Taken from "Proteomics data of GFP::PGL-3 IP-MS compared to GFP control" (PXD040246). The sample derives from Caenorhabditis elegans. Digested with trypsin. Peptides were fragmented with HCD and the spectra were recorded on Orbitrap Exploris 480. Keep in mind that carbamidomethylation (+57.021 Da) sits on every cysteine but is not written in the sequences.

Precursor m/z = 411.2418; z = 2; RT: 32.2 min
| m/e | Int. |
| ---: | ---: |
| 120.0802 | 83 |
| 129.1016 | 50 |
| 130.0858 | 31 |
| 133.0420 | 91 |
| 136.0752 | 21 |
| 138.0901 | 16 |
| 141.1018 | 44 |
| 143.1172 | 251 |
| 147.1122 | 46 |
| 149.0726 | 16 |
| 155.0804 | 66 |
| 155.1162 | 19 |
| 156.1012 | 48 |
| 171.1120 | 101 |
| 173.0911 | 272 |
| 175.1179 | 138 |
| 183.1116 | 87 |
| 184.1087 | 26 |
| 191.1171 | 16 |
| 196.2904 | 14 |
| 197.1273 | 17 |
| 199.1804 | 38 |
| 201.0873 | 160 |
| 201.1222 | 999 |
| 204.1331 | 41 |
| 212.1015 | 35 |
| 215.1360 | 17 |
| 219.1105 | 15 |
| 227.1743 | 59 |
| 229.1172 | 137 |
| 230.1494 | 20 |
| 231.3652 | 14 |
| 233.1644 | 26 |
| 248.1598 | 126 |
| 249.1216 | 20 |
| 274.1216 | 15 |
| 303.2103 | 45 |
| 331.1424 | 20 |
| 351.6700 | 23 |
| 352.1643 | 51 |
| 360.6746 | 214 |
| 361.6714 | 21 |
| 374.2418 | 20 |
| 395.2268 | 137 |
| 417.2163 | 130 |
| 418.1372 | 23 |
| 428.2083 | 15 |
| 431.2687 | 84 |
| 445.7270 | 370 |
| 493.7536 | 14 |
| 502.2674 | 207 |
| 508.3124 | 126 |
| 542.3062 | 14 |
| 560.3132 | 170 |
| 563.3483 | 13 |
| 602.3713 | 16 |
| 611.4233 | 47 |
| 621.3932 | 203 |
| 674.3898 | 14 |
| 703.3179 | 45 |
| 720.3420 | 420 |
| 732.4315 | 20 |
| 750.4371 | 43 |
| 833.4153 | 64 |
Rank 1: AEILFTK 0.99
Modifications: none
Precursor mass error: -0.5 ppm
Bonds covered: 6 of 6
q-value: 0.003
Source protein: TPR_MLP1_2 domain-containing protein (CELE_Y39G10AR.11, Q95XR6)
Residues: 589-595
Neutral mass: 820.469 Da
Order not shown by the fragments: none
Annotated peaks:
y1 +K	147.1122
y2 +T	248.1598
y3 +F	395.2268
y4 +L	508.3124
y5 +I	621.3932
y6 +E	750.4371
b2 +AE	201.0873
y1-H2O	129.1016
y1-NH3	130.0858
y2-H2O	230.1494
y6-H2O	732.4315
a2	173.0911
internal ILF	374.2418
F immonium	120.0802